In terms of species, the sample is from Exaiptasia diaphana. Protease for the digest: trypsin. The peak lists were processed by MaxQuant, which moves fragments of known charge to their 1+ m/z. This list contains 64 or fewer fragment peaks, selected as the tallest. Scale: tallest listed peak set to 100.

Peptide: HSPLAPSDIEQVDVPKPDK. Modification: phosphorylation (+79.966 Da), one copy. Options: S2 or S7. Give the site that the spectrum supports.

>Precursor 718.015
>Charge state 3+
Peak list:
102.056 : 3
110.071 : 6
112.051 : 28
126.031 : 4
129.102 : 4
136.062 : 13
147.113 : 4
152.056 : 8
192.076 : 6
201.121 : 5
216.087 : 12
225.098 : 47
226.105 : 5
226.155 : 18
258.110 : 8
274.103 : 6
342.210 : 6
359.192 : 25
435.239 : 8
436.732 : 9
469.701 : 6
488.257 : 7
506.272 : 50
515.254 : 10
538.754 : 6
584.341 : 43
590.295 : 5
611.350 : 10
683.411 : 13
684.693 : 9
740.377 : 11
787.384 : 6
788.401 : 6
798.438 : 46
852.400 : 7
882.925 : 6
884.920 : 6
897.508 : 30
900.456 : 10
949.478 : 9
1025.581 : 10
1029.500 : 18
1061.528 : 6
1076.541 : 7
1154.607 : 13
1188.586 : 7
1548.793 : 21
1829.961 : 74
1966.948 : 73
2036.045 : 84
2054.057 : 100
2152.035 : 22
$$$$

With the modification at S7, the peptide reads HSPLAPS[+79.9663]DIEQVDVPKPDK. Compatible with b2 at 225.098, b4 at 435.239 and b5 at 506.272: S7. Not compatible: S2.

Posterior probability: 99%
Fragment ions: imm. E at 102.056, imm. H at 110.071, y1-H2O at 129.102, y1 at 147.113, b2 at 225.098, int. PK at 226.155, int. EQ at 258.110, y6++ at 342.210, y3 at 359.192, b4 at 435.239, b5-H2O at 488.257, b5 at 506.272, b10-H3PO4++ at 515.254, y5 at 584.341, y6 at 683.411, b8-H3PO4 at 787.384, y7 at 798.438, y8 at 897.508, b9-H3PO4 at 900.456, b10-H3PO4 at 1029.500, y10 at 1154.607, y14-H3PO4 at 1548.793, y17-H3PO4 at 1829.961, p at 2152.035